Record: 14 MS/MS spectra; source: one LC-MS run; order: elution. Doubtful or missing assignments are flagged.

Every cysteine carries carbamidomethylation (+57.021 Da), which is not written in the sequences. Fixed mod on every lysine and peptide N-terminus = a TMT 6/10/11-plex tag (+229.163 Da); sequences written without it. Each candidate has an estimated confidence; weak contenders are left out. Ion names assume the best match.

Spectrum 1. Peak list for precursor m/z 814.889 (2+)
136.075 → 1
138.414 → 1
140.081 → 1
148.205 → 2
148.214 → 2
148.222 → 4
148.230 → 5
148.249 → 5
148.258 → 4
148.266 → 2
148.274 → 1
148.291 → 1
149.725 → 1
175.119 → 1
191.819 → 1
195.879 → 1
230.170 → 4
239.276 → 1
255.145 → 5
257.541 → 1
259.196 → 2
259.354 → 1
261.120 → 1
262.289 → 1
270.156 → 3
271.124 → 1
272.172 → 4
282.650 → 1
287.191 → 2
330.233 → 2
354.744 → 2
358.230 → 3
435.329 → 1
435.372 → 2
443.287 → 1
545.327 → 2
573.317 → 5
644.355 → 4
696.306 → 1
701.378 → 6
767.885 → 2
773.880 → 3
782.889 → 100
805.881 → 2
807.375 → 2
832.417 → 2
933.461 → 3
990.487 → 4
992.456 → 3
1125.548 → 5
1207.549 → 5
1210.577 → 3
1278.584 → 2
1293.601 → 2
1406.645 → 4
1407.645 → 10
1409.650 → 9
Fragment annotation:
136.075 → imm Y
175.119 → y(1)
230.170 → intact tag
255.145 → y(2)-NH3
259.196 → a(1)
272.172 → y(2)
287.191 → b(1)
330.233 → a(2)
358.230 → b(2)
545.327 → a(4)
573.317 → b(4)
644.355 → b(5)
696.306 → y(6)
701.378 → b(6)
782.889 → prec-CH4SO(2+)
805.881 → prec-H2O(2+)
832.417 → b(7)
933.461 → b(8)
990.487 → b(9)
992.456 → y(10)-CH4SO
1207.549 → y(12)-CH4SO
1210.577 → b(11)
1278.584 → y(13)-CH4SO
1293.601 → b(12)-CH4SO
Peptide: GASQAGMTGYGM(ox)PR
Confidence in the match: confident, 99%
Measured neutral mass: 1627.763 Da

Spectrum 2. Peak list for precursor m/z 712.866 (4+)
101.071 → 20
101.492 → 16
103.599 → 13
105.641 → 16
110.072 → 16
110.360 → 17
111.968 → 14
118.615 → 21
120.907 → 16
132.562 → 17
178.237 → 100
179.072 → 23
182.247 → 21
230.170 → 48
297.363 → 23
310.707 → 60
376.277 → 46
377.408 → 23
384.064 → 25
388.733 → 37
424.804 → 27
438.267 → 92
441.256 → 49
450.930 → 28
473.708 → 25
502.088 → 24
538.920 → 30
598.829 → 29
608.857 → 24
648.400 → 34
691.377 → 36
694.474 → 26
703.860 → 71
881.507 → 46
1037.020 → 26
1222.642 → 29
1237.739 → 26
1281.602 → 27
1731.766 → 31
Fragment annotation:
101.071 → imm Q
110.072 → imm H
230.170 → intact tag
376.277 → y(1)
388.733 → b(5)(2+)
438.267 → b(2)
441.256 → y(6)(2+)
598.829 → y(9)(2+)
648.400 → b(4)
881.507 → y(6)
Peptide: AHPLQLDSSSDASNSIDGPDHVK
Confidence in the match: fairly confident, 90%
Measured neutral mass: 2847.435 Da

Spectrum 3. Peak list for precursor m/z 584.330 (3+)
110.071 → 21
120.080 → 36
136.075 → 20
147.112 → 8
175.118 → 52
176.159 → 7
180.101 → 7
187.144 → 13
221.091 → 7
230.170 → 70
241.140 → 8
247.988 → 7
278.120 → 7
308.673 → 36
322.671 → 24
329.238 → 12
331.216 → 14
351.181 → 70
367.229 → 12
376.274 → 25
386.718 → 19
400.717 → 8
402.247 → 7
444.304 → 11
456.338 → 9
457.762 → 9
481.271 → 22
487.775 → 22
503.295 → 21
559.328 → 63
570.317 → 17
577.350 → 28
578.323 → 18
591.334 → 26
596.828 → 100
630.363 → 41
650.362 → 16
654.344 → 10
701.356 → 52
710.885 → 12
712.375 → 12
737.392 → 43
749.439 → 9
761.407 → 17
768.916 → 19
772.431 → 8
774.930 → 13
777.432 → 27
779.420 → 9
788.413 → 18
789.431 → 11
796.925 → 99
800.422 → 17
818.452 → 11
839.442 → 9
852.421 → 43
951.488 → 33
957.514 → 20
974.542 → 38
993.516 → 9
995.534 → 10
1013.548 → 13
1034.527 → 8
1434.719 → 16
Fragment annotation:
120.080 → imm F
175.118 → y(1)
230.170 → intact tag
331.216 → b(1)
444.304 → b(2)
487.775 → y(6)(2+)
559.328 → b(3)
578.323 → prec-H2O(3+)
596.828 → y(8)(2+)
630.363 → b(4)
654.344 → y(9)(2+)
710.885 → y(10)(2+)
749.439 → a(5)
777.432 → b(5)
957.514 → y(6)-NH3
974.542 → y(6)
Peptide: TLDAFPSEKER
Confidence in the match: confident, 99%
Measured neutral mass: 1749.968 Da

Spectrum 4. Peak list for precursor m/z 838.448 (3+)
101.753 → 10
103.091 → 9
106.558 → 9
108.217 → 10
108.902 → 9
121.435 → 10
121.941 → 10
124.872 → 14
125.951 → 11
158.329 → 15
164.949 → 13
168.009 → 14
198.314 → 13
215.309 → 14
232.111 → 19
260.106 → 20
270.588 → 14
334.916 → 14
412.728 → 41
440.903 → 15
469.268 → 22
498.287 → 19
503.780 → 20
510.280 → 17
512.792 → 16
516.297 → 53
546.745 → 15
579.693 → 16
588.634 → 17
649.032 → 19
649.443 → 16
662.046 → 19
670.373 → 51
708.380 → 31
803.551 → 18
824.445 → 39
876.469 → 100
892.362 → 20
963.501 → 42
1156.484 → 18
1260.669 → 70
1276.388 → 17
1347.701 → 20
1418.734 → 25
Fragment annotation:
498.287 → b(4)-H2O
510.280 → y(4)
516.297 → b(4)
670.373 → b(6)
708.380 → y(6)
824.445 → b(8)
876.469 → y(8)
963.501 → y(9)
1260.669 → y(12)
1347.701 → y(13)
1418.734 → y(14)
Peptide: GAASPGPGLSAASPSLSPAPTPTHR
Confidence in the match: fairly confident, 90%
Measured neutral mass: 2512.322 Da

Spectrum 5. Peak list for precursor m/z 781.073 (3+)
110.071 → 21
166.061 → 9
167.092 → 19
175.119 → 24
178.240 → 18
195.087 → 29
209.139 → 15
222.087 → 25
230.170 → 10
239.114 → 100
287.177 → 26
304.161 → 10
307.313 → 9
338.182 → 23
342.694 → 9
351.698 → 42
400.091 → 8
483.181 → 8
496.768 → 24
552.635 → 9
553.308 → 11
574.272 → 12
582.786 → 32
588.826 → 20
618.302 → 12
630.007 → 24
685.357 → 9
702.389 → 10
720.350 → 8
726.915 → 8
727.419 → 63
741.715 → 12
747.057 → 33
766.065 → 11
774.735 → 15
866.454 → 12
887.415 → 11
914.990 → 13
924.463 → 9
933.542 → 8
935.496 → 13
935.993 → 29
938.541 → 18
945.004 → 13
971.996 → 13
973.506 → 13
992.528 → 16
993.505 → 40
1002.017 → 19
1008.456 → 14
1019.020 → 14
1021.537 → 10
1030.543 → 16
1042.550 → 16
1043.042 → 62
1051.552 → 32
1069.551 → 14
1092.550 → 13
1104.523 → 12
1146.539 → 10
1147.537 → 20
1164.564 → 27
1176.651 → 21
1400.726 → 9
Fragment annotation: no ion series assigned
Peptide: unassigned
Measured neutral mass: 2340.197 Da

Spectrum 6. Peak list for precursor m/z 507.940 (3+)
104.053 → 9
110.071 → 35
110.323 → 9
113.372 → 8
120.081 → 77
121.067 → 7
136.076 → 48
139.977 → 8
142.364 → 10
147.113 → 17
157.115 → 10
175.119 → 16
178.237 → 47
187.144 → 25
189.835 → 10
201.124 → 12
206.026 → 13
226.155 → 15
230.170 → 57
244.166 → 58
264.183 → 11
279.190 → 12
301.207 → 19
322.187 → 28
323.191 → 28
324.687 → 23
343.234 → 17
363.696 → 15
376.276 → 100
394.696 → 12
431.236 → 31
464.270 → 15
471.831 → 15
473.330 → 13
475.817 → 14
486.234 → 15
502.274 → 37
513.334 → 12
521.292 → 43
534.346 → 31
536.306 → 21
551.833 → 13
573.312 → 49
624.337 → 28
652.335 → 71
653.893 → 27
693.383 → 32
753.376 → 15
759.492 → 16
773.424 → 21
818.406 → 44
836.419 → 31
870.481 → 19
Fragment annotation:
104.053 → imm M
136.076 → imm Y
175.119 → y(1)
230.170 → intact tag
301.207 → b(1)
431.236 → y(4)
464.270 → b(2)
502.274 → y(5)
521.292 → b(3)
573.312 → y(6)
624.337 → a(4)
652.335 → b(4)
773.424 → y(8)
818.406 → b(6)-H2O
836.419 → b(6)
870.481 → y(9)
Peptide: AYGMPSLAAAGQR
Confidence in the match: confident, 99%
Measured neutral mass: 1520.798 Da

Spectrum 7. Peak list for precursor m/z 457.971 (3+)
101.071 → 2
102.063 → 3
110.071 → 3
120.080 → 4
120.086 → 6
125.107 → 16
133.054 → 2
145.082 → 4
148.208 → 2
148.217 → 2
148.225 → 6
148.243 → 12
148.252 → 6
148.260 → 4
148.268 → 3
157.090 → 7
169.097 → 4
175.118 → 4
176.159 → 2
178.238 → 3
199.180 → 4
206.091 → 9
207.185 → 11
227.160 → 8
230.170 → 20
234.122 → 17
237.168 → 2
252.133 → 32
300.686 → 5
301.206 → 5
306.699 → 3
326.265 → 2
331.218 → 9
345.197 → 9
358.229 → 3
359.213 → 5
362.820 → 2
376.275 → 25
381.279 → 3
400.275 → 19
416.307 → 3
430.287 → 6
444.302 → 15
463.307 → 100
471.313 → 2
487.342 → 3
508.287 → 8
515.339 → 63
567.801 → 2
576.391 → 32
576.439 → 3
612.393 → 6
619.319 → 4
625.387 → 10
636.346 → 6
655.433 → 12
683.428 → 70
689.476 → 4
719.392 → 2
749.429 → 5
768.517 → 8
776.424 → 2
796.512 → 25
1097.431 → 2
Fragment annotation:
169.097 → internal AP
230.170 → intact tag
331.218 → b(1)
376.275 → y(1)
416.307 → a(2)
444.302 → b(2)
463.307 → y(2)
487.342 → a(3)
515.339 → b(3)
576.391 → y(3)
612.393 → b(4)
655.433 → a(5)
683.428 → b(5)
689.476 → y(4)
768.517 → a(6)
796.512 → b(6)
Peptide: TIAPALISK
Confidence in the match: confident, 99%
Measured neutral mass: 1370.891 Da

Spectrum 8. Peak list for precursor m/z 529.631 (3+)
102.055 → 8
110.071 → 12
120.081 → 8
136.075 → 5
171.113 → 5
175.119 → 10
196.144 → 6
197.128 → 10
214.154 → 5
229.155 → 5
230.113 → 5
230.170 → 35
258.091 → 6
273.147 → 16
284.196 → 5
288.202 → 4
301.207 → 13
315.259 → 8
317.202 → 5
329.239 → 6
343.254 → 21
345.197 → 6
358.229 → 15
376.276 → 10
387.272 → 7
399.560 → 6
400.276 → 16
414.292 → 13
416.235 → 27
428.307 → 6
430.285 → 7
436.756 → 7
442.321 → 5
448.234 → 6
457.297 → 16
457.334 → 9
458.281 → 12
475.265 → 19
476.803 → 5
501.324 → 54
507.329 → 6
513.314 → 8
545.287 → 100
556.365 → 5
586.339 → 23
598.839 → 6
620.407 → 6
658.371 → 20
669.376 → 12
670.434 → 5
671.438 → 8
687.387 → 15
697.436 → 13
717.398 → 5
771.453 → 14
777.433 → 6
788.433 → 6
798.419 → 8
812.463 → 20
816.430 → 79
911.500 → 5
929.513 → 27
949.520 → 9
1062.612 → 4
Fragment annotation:
102.055 → imm E
175.119 → y(1)
230.170 → intact tag
258.091 → internal PC
273.147 → y(4)(2+)
288.202 → y(2)
358.229 → b(1)
448.234 → y(3)
457.297 → b(2)
545.287 → y(4)
586.339 → b(3)
658.371 → y(5)
669.376 → b(4)-H2O
687.387 → b(4)
771.453 → y(6)
788.433 → a(5)
798.419 → b(5)-H2O
816.430 → b(5)
911.500 → b(6)-H2O
929.513 → b(6)
Peptide: QVETELLPCLR
Confidence in the match: confident, 99%
Measured neutral mass: 1585.871 Da

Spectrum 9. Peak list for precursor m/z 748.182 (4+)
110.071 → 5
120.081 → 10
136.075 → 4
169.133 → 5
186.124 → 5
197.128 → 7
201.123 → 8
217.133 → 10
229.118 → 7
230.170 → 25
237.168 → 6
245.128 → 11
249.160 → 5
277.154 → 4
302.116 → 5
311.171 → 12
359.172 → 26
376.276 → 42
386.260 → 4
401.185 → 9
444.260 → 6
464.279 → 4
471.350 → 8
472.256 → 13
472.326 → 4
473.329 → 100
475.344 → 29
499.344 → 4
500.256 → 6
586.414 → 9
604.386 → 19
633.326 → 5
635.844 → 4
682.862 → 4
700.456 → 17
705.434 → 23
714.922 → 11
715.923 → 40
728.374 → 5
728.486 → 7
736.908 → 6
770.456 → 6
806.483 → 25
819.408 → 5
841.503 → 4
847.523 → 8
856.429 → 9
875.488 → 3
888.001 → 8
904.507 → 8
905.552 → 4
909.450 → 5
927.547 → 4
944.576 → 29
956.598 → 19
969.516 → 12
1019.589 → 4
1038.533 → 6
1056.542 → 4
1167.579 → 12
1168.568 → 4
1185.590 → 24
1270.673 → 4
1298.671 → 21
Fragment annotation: no ion series assigned
Peptide: not identified
Measured neutral mass: 2988.699 Da

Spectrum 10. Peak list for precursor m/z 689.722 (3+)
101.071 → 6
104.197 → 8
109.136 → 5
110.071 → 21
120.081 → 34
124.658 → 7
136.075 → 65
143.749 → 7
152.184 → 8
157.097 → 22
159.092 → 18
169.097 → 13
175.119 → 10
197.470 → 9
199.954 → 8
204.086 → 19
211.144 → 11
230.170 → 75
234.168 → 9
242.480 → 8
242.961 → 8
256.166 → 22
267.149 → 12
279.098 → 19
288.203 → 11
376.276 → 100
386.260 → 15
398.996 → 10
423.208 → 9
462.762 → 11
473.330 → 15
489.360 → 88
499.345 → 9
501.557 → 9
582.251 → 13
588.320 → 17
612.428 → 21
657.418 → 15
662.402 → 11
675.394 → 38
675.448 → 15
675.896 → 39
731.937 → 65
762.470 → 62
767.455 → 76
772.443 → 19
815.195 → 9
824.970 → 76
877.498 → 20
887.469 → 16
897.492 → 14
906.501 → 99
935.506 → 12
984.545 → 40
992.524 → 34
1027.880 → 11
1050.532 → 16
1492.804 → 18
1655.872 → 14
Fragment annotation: no ion series assigned
Peptide: unknown
Measured neutral mass: 2066.144 Da

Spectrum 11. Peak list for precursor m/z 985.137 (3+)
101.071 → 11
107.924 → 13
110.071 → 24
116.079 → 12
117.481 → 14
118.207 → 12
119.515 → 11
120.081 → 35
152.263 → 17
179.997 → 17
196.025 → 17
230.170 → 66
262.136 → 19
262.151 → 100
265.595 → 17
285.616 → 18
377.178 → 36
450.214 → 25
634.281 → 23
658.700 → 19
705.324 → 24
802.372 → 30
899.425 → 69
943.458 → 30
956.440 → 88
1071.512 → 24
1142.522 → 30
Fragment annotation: no ion series assigned
Peptide: no reliable match
Measured neutral mass: 2952.389 Da

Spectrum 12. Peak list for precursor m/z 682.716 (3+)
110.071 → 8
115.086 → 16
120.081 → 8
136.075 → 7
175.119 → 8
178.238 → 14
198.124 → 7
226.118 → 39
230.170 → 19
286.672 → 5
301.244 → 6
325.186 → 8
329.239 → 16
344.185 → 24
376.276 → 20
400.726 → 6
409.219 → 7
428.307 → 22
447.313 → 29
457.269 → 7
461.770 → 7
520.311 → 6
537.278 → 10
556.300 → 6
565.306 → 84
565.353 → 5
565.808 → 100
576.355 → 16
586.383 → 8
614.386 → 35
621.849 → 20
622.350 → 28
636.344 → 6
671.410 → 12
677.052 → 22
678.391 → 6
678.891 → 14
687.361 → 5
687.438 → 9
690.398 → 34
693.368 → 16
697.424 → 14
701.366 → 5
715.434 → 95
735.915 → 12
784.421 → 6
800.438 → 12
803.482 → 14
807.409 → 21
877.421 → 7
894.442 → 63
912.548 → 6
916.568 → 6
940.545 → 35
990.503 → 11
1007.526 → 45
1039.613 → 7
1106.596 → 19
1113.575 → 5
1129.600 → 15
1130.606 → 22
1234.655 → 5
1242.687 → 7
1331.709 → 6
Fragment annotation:
120.081 → imm F
175.119 → y(1)
198.124 → internal PQ-CO
226.118 → internal PQ
230.170 → intact tag
301.244 → a(1)
325.186 → internal PQV
329.239 → b(1)
409.219 → y(3)
428.307 → b(2)
537.278 → y(4)
614.386 → b(3)
636.344 → y(5)
687.438 → a(4)
693.368 → y(6)
697.424 → b(4)-H2O
715.434 → b(4)
807.409 → y(7)
877.421 → y(8)-NH3
894.442 → y(8)
912.548 → a(6)
940.545 → b(6)
990.503 → y(9)-NH3
1007.526 → y(9)
1039.613 → b(7)
1106.596 → y(10)
1234.655 → y(11)
1331.709 → y(12)
Peptide: VVWTPQVLSNGVQFSR
Confidence in the match: confident, 99%
Measured neutral mass: 2045.126 Da

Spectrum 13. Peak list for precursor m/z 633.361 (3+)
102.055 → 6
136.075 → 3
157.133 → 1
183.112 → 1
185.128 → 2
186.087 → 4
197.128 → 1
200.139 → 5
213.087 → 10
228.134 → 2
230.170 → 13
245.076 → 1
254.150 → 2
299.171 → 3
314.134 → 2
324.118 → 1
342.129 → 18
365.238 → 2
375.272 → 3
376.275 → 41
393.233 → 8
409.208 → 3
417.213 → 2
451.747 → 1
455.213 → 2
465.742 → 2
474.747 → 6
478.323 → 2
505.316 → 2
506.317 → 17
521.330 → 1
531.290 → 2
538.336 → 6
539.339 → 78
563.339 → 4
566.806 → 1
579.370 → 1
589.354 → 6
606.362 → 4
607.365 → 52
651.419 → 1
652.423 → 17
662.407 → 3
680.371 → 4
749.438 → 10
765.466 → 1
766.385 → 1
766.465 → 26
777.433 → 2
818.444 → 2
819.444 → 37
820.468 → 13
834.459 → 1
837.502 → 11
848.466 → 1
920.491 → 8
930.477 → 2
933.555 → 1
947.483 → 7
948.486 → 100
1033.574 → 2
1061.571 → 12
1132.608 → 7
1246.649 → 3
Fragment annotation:
102.055 → imm E
136.075 → imm Y
157.133 → internal LA-CO
185.128 → internal LA
186.087 → internal AN
200.139 → internal NL-CO
213.087 → internal PD
228.134 → internal NL
230.170 → intact tag
245.076 → internal DE
299.171 → internal LAN
314.134 → internal TPD
324.118 → internal PDE-H2O
342.129 → internal PDE
365.238 → a(1)
376.275 → y(1)
393.233 → b(1)
455.213 → internal PDEL
478.323 → a(2)
506.317 → b(2)
521.330 → y(2)-H2O
539.339 → y(2)
579.370 → a(3)
589.354 → b(3)-H2O
607.365 → b(3)
652.423 → y(3)
749.438 → y(4)-NH3
766.465 → y(4)
819.444 → b(5)
820.468 → y(5)-NH3
837.502 → y(5)
920.491 → a(6)
930.477 → b(6)-H2O
933.555 → y(6)-NH3
948.486 → b(6)
1033.574 → a(7)
1061.571 → b(7)
1132.608 → b(8)
1246.649 → b(9)
Peptide: YITPDELANLYK
Confidence in the match: confident, 99%
Measured neutral mass: 1897.061 Da

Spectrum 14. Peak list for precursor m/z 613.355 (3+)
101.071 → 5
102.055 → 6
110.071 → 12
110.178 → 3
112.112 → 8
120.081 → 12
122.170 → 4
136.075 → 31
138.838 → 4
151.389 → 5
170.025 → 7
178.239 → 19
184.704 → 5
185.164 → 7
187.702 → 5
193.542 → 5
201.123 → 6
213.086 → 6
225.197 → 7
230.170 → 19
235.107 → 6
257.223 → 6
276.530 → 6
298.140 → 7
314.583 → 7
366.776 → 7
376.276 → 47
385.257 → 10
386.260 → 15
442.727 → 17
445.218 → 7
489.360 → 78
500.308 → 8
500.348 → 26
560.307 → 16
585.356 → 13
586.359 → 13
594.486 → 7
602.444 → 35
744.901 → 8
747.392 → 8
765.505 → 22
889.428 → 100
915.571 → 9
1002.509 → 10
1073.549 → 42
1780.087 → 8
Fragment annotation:
136.075 → imm Y
230.170 → intact tag
235.107 → internal AY
376.276 → y(1)
489.360 → y(2)
560.307 → b(3)
602.444 → y(3)
765.505 → y(4)
889.428 → b(6)
1002.509 → b(7)
1073.549 → b(8)
Peptide: GLCVDDIAYILK
Confidence in the match: confident, 99%
Measured neutral mass: 1837.043 Da

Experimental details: Sample source (organism): Felis catus. The sample: material: kidney medulla. The protease here was trypsin. The measurements were made on Orbitrap Fusion Lumos.